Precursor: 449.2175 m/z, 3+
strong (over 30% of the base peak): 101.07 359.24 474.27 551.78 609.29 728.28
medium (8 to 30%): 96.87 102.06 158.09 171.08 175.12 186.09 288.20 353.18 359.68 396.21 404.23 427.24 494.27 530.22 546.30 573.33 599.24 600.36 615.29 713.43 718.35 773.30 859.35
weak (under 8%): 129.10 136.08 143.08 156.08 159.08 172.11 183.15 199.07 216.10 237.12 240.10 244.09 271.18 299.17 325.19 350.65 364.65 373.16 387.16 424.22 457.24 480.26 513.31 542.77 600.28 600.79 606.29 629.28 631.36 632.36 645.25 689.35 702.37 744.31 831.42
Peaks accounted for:
175.12  y1
288.20  y2
359.24  y3
474.27  y4
573.33  y5
702.37  y6
831.42  y7
494.27  y8 2+
551.78  y9 2+
609.29  y10 2+
244.09  b2
773.30  b6
387.16  b6 2+
158.09  y1-NH3
271.18  y2-NH3
457.24  y4-NH3
542.77  y9-H2O 2+
101.07  a1
216.10  a2
530.22  internal-DREE
102.06  imm(E)
Proposed sequence: (+57.02)-ADDREEVDALR, 0.85
Modified residues: carbamidomethylation on the N-terminus
Formula: C53H88N18O23
Theoretical neutral mass: 1344.6270 Da
Precursor mass error: +2.7 ppm
Precursor neutral mass: 1344.631 Da
Order not fixed by the main ion series: none

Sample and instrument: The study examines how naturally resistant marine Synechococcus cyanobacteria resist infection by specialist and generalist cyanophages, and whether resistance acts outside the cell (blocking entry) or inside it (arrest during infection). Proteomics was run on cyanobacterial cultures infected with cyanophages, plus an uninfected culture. enzyme=trypsin. Spectra were recorded on Q Exactive using HCD fragmentation.